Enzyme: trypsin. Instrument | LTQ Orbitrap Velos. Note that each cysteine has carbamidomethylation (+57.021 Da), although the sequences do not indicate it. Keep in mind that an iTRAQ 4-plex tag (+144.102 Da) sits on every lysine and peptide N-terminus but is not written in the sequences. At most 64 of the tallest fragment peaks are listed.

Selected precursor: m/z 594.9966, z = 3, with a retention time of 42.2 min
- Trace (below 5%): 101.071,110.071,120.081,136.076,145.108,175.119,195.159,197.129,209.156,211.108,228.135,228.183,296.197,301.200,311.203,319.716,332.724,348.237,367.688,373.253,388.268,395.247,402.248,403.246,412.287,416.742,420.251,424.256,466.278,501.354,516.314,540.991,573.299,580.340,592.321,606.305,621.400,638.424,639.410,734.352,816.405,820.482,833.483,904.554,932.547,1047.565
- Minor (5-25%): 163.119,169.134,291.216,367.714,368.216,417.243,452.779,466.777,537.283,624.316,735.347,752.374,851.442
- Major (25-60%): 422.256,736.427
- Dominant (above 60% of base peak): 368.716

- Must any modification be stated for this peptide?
  No, nothing to report.

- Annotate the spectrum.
  291.216 y1 +K
422.256 y2 +M
537.283 y3 +D
624.316 y4 +S
752.374 y5 +Q
851.442 y6 +V
1047.565 y8 +PV
209.156 b1^2 +K
621.400 b3 +FG
311.203 b3^2
736.427 b4 +D
368.716 b4^2
833.483 b5 +P
417.243 b5^2
932.547 b6 +V
466.777 b6^2
516.314 b7^2 +V
580.340 b8^2 +Q
606.305 y4-H2O
735.347 y5-NH3
367.688 y5-H2O^2
904.554 a6
169.134 int PV-CO
197.129 int PV
228.135 int VQ
296.197 int PVV
424.256 int PVVQ
101.071 imm Q
120.081 imm F
145.108 whole tag

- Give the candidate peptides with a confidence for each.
  KFGDPVVQSDMK
Probability correct: 99%

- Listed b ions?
  b1, b3, b4, b5, b6, b7 and b8.

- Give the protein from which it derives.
  Heat shock 70 kDa protein 1A (HSPA1A, P0DMV8), residues 77 to 88.

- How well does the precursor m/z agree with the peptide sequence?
  Error in ppm: -1.8 (calculated m/z 594.9977).